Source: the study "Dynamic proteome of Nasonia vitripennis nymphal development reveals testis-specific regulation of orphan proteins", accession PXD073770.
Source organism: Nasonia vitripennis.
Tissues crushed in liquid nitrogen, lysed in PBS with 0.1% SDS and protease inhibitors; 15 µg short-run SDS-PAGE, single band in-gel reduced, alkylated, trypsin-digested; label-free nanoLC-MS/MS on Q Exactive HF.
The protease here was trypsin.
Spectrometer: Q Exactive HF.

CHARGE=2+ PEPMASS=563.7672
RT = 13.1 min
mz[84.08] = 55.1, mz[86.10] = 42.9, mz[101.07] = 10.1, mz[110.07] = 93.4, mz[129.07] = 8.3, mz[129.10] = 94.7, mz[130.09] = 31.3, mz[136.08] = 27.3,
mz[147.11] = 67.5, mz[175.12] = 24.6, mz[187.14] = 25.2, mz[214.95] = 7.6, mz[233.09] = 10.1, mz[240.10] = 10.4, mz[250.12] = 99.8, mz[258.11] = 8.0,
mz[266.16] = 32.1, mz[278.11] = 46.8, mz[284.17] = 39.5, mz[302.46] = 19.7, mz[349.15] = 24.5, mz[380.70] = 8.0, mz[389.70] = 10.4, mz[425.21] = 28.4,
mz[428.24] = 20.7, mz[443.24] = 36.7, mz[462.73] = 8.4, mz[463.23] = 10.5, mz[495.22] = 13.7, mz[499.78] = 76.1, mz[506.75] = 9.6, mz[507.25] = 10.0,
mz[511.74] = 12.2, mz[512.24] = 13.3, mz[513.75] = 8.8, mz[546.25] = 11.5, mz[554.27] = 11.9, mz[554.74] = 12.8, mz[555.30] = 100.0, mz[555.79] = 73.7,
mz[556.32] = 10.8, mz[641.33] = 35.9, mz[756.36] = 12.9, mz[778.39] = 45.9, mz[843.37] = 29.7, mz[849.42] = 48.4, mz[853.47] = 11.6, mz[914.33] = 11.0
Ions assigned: 147.11 y1; 284.17 y2; 641.33 y5; 778.39 y6; 389.70 y6++; 849.42 y7; 425.21 y7++; 506.75 y8++; 278.11 b2; 349.15 b3; 843.37 b7; 129.10 y1-H2O; 130.09 y1-NH3; 266.16 y2-H2O; 380.70 y6-H2O++; 250.12 a2; 495.22 internal-HDLE; 84.08 K-NH3 immonium; 86.10 L/I immonium; 110.07 H immonium; 136.08 Y immonium
Proposed peptides: {"NYAHDLEHK": 0.99}
Molecular formula: C49H71N15O16
Share of listed intensity explained: 61%
Cleavages seen: 6 of 8
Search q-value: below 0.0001
Organism: Nasonia vitripennis
Measured neutral mass: 1125.520 Da